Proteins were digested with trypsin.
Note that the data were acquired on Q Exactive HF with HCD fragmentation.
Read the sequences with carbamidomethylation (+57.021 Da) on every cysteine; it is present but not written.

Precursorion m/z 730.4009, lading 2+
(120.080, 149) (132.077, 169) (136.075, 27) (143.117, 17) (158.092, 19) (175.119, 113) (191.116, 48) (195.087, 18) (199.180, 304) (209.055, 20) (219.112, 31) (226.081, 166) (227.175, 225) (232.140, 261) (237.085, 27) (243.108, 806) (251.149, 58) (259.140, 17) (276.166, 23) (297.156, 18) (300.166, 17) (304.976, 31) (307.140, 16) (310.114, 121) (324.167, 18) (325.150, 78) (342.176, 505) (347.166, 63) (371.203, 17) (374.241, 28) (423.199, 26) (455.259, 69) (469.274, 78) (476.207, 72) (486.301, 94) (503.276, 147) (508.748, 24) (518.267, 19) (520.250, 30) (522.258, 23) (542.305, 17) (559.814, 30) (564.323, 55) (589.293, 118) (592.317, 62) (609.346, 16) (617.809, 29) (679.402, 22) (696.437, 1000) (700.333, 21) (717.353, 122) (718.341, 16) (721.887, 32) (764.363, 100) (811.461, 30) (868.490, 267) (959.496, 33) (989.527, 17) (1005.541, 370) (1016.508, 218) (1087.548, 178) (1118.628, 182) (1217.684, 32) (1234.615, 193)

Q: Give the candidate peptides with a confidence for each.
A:
  NQVLHGDPLPLTR	confident

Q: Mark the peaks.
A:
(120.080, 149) [n/a] (132.077, 169) [n/a] (136.075, 27) [n/a] (143.117, 17) [n/a] (158.092, 19) [y1-NH3] (175.119, 113) [y1] (191.116, 48) [n/a] (195.087, 18) [internal-HG] (199.180, 304) [n/a] (209.055, 20) [n/a] (219.112, 31) [n/a] (226.081, 166) [b2-NH3] (227.175, 225) [n/a] (232.140, 261) [n/a] (237.085, 27) [n/a] (243.108, 806) [b2] (251.149, 58) [internal-LH] (259.140, 17) [y2-NH3] (276.166, 23) [y2] (297.156, 18) [n/a] (300.166, 17) [n/a] (304.976, 31) [n/a] (307.140, 16) [n/a] (310.114, 121) [internal-HGD] (324.167, 18) [b3-H2O] (325.150, 78) [b3-NH3] (342.176, 505) [b3] (347.166, 63) [n/a] (371.203, 17) [n/a] (374.241, 28) [n/a] (423.199, 26) [internal-LHGD] (455.259, 69) [b4] (469.274, 78) [y4-NH3] (476.207, 72) [n/a] (486.301, 94) [y4] (503.276, 147) [y9++] (508.748, 24) [n/a] (518.267, 19) [n/a] (520.250, 30) [n/a] (522.258, 23) [n/a] (542.305, 17) [n/a] (559.814, 30) [y10++] (564.323, 55) [a5] (589.293, 118) [n/a] (592.317, 62) [b5] (609.346, 16) [y11++] (617.809, 29) [n/a] (679.402, 22) [y6-NH3] (696.437, 1000) [y6] (700.333, 21) [n/a] (717.353, 122) [n/a] (718.341, 16) [n/a] (721.887, 32) [prec-NH3++] (764.363, 100) [b7] (811.461, 30) [y7] (868.490, 267) [y8] (959.496, 33) [n/a] (989.527, 17) [n/a] (1005.541, 370) [y9] (1016.508, 218) [n/a] (1087.548, 178) [n/a] (1118.628, 182) [y10] (1217.684, 32) [y11] (1234.615, 193) [n/a]

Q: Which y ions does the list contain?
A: y1, y2, y4, y6, y7, y8, y9, y10 and y11.

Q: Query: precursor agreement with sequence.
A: Referenced to the computed m/z of 730.4044, the error is -4.8 ppm.

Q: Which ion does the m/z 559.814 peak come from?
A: That's y10++ at m/z 559.814, in other words the last 10 residues (LHGDPLPLTR), charge 2+.